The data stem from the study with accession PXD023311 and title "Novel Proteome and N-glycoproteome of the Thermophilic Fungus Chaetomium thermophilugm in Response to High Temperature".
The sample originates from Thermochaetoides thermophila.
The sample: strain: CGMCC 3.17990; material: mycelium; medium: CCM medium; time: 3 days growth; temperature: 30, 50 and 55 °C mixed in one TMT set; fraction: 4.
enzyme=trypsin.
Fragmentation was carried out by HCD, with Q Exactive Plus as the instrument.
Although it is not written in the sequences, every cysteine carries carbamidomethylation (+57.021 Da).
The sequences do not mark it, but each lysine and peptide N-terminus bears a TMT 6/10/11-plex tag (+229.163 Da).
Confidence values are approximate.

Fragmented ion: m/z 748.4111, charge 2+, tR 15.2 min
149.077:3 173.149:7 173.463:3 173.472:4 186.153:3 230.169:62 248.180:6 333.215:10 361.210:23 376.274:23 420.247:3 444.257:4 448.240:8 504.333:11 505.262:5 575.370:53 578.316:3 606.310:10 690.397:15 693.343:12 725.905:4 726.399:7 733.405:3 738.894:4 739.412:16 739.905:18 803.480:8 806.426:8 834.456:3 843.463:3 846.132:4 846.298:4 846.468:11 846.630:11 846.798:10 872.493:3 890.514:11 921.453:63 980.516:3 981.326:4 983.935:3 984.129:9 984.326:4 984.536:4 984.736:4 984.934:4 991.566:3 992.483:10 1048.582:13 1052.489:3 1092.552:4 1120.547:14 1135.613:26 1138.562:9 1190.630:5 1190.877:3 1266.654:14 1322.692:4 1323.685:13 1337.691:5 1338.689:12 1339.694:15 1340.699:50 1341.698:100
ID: MSGTSLDAQK, very high, 99%
Calculated monoisotopic mass: 1494.8118 Da; Bonds covered: 9 of 9; Taxon: Chaetomium thermophilum; Neutral mass: 1494.808 Da; Peptide ends: one end was not made by the enzyme
Fragment assignments:
230.17: intact tag
333.22: a1
361.21: b1
376.27: y1
420.25: a2
448.24: b2
504.33: y2
505.26: b3
575.37: y3
578.32: a4
606.31: b4
690.40: y4
693.34: b5
739.41: p-H2O^2
739.91: p-NH3^2
803.48: y5
806.43: b6
890.51: y6
921.45: b7
991.57: y7
992.48: b8
1048.58: y8
1092.55: a9
1120.55: b9
1135.61: y9